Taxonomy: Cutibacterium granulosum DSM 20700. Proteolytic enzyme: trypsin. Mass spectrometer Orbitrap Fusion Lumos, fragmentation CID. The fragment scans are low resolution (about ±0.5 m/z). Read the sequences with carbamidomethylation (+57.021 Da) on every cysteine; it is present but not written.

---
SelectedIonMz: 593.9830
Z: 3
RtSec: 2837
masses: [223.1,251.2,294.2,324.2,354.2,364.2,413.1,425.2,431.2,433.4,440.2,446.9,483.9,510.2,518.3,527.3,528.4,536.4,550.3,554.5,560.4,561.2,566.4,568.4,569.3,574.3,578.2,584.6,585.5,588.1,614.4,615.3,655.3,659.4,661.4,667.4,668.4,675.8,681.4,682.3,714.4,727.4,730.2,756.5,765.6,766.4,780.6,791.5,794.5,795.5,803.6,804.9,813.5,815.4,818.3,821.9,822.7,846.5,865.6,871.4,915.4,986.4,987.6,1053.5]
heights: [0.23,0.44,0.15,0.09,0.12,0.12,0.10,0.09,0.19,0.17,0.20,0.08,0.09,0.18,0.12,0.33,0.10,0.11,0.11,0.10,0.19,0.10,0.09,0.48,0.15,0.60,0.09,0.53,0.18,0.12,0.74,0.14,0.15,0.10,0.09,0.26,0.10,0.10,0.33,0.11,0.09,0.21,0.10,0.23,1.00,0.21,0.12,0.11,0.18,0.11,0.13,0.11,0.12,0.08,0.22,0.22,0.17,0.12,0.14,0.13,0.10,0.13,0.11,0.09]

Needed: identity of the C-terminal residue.
R (arginine).

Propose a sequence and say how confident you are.
- PGAQSLLLEGSLSSGHAR (confidence 99%)

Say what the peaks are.
- b(4), 354.2
- y(7)^2+, 364.2
- y(4), 440.2
- b(10)^2+, 483.9
- y(5)-NH3, 510.2
- y(5), 527.3
- y(5) 13C, 528.4
- p-H2O^3+, 588.1
- y(6), 614.4
- y(6) 13C, 615.3
- b(7), 667.4
- b(7) 13C, 668.4
- y(14)^2+, 714.4
- y(7), 727.4
- b(8), 780.6
- b(17)^2+, 803.6
- y(16)^2+, 813.5
- y(9), 871.4
- b(11), 1053.5

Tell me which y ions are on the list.
y4, y5, y6, y7, y9, y14 and y16.